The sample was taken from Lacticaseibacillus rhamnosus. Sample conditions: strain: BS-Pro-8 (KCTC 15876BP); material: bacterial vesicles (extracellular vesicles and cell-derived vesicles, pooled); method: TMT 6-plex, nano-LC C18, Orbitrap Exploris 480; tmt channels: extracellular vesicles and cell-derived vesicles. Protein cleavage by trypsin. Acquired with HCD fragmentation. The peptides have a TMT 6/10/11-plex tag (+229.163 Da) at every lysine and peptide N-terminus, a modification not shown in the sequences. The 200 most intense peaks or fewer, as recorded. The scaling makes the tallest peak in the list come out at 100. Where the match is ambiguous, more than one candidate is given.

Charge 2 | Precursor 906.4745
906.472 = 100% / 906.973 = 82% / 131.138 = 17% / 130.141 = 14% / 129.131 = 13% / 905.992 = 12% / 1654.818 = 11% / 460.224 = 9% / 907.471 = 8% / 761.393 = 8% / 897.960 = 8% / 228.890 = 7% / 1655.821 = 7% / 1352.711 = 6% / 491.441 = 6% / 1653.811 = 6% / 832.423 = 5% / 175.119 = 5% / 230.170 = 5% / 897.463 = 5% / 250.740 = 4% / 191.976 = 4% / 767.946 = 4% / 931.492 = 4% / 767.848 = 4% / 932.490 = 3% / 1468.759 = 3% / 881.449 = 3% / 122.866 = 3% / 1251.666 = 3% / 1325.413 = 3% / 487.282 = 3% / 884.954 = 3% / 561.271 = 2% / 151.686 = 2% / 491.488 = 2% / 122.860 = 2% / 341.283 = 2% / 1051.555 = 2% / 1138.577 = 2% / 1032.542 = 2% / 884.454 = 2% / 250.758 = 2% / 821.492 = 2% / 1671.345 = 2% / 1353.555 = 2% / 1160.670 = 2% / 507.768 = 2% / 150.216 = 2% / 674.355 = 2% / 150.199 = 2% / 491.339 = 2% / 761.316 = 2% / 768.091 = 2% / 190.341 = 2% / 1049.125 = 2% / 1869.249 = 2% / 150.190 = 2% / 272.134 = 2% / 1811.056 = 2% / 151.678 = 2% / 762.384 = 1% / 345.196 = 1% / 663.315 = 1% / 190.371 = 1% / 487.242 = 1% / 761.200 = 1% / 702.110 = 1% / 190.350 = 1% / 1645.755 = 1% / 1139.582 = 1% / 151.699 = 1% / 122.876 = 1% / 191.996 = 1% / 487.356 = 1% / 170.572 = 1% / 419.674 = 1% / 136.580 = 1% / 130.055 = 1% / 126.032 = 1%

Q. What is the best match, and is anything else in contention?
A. DDTLSAVTLQYSNR, 99%

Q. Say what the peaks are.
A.
906.472	prec++
906.973	prec++ M+1
131.138	reporter
130.141	reporter
129.131	reporter
460.224	b2+
907.471	prec++ M+2
761.393	b5+
897.960	prec-NH3++
1352.711	y12+
832.423	b6+
175.119	y1+
230.170	whole tag
897.463	prec-H2O++
931.492	b7+
932.490	b7+ M+1
881.449	y7+
1251.666	y11+
561.271	b3+
1051.555	y9+
1138.577	y10+
1032.542	b8+
674.355	b4+
272.134	y2-NH3+
762.384	y6-H2O+
345.196	b1+
1139.582	y10+ M+1

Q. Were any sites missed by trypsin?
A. None present.

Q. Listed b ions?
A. b1, b2, b3, b4, b5, b6, b7 and b8.